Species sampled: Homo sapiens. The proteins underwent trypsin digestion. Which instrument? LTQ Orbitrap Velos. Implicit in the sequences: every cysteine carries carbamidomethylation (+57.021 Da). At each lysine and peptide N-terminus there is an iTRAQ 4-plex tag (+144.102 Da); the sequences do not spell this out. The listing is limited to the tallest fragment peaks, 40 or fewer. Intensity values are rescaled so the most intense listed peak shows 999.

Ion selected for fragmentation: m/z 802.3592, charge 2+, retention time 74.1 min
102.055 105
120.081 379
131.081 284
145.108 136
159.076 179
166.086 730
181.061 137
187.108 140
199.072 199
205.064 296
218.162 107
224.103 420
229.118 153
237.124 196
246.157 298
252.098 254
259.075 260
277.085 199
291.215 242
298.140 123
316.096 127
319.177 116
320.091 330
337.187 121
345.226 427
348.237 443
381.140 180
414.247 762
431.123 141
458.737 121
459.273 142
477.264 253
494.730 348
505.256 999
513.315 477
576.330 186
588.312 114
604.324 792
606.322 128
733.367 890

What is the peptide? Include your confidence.
TVCVEM(+15.99)GDVESAF
Certainty: almost certain

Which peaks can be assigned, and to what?
immonium E 102.055; immonium F 120.081; SA-CO internal 131.081; tag ion 145.108; SA internal 159.076; y1+ 166.086; M(+15.99)G internal 205.064; a1+ 218.162; VE internal 229.118; y2+ 237.124; b1+ 246.157; EM(+15.99)-H2O internal 259.075; EM(+15.99) internal 277.085; M(+15.99)GD internal 320.091; b2+ 345.226; a3+ 477.264; b3+ 505.256; a4+ 576.330; b4+ 604.324; b5+ 733.367

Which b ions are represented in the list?
b1, b2, b3, b4 and b5.

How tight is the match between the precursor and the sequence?
Theoretical m/z = 802.3586, thus error = +0.7 ppm.

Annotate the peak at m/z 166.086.
The peak at m/z 166.086 is y1+: the last residue (F), charge 1+.

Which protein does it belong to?
4-trimethylaminobutyraldehyde dehydrogenase (ALDH9A1, P49189), residues 482 to 494.